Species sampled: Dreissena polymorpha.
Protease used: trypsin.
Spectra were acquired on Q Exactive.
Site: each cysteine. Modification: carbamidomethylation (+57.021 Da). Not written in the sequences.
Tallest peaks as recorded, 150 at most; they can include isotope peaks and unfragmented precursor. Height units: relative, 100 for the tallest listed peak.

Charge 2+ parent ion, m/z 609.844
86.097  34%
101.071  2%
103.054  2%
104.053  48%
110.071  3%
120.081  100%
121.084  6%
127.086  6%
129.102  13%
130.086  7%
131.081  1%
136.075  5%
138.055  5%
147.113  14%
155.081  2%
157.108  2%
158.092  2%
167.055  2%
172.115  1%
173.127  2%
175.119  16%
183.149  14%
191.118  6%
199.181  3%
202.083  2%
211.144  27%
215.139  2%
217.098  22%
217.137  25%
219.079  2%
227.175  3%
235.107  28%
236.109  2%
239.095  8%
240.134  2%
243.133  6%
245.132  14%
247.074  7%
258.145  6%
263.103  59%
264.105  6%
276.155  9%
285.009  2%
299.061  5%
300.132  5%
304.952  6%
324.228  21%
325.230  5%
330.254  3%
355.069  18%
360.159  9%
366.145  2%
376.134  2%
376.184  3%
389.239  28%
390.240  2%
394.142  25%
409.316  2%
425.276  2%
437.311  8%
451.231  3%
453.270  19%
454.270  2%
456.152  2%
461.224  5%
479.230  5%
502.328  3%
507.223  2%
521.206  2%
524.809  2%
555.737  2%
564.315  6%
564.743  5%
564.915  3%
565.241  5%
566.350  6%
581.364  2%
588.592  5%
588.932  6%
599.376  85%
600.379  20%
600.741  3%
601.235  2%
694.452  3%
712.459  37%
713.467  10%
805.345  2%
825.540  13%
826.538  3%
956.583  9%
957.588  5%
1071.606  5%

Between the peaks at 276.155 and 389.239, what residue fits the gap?
Taking the difference yields 113.084, in agreement with leucine or isoleucine (L/I), residue mass 113.084.

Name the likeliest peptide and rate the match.
FDMIIPILEK 99%

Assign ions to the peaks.
120.081: immonium F, 599.376: y5, 263.103: b2, 104.053: immonium M, 712.459: y6, 86.097: immonium L/I, 235.107: a2, 389.239: y3, 211.144: internal-IP, 394.142: b3, 217.137: internal-MI-CO, 324.228: internal-IIP, 600.379: y5 isotope, 453.270: internal-PILE, 183.149: internal-IP-CO, 245.132: internal-MI, 147.113: y1, 129.102: y1-H2O, 825.540: y7, 713.467: y6 isotope, 276.155: y2, 956.583: y8, 360.159: internal-DMI, 437.311: internal-IIPI, 247.074: internal-DM, 130.086: y1-NH3, 264.105: b2 isotope, 243.133: internal-LE, 258.145: y2-H2O, 121.084: immonium F isotope, 957.588: y8 isotope, 1071.606: y9, 479.230: a4, 325.230: internal-IIP isotope, 227.175: internal-II, 502.328: y4, 199.181: internal-II-CO, 694.452: y6-H2O, 826.538: y7 isotope, 454.270: internal-PILE isotope, 507.223: b4, 219.079: internal-DM-CO, 215.139: internal-LE-CO, 390.240: y3 isotope, 366.145: a3, 376.134: b3-H2O, 581.364: y5-H2O, 236.109: a2 isotope